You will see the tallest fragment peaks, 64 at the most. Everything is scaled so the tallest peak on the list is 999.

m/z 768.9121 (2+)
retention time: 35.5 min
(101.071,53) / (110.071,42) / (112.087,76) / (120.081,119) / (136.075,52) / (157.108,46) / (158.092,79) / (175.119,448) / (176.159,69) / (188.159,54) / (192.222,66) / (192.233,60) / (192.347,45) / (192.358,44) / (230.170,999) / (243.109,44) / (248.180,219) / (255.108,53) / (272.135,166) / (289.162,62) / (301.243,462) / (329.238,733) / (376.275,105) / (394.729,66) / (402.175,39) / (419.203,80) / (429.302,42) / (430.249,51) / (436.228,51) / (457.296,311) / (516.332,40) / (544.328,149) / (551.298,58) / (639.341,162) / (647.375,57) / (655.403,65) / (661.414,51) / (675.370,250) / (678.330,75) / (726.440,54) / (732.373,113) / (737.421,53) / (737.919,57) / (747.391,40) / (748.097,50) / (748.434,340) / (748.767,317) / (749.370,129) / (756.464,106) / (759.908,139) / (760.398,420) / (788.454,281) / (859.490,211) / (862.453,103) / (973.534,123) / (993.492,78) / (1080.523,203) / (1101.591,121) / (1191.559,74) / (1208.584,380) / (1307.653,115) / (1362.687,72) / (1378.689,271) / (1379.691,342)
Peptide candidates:
  [+229.1629]-VQSMLANQFNR | 0.99
Mods: a TMT 6/10/11-plex tag on the N-terminus
Calculated monoisotopic mass: 1535.8081 Da
Mass error: +1.0 ppm
Intensity explained: 67%
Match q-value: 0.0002
Precursor neutral mass: 1535.810 Da
Order not fixed by the main ion series: none
What each peak is: 175.119 is y1; 289.162 is y2; 436.228 is y3; 678.330 is y5; 749.370 is y6; 862.453 is y7; 993.492 is y8; 1080.523 is y9; 1208.584 is y10; 329.238 is b1; 457.296 is b2; 544.328 is b3; 675.370 is b4; 788.454 is b5; 859.490 is b6; 973.534 is b7; 1101.591 is b8; 157.108 is y1-H2O; 158.092 is y1-NH3; 272.135 is y2-NH3; 419.203 is y3-NH3; 1191.559 is y10-NH3; 301.243 is a1; 429.302 is a2; 516.332 is a3; 647.375 is a4; 759.908 is parent-H2O²⁺; 760.398 is parent-NH3²⁺; 243.109 is internal-NQ; 101.071 is Imm-Q; 112.087 is Imm-R-NH3; 120.081 is Imm-F; 230.170 is intact tag

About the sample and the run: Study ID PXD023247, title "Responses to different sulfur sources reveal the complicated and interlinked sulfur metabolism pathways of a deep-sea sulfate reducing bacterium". organism=Oceanidesulfovibrio marinus. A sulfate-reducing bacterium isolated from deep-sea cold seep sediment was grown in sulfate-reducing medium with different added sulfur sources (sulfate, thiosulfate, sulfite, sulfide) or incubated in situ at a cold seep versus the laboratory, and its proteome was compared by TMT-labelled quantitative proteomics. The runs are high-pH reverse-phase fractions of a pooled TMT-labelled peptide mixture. Recorded for this sample: run type: fraction series; strain: CS1; material: cells. Digested with trypsin. The spectra come from Q Exactive Plus, and fragmentation was by HCD.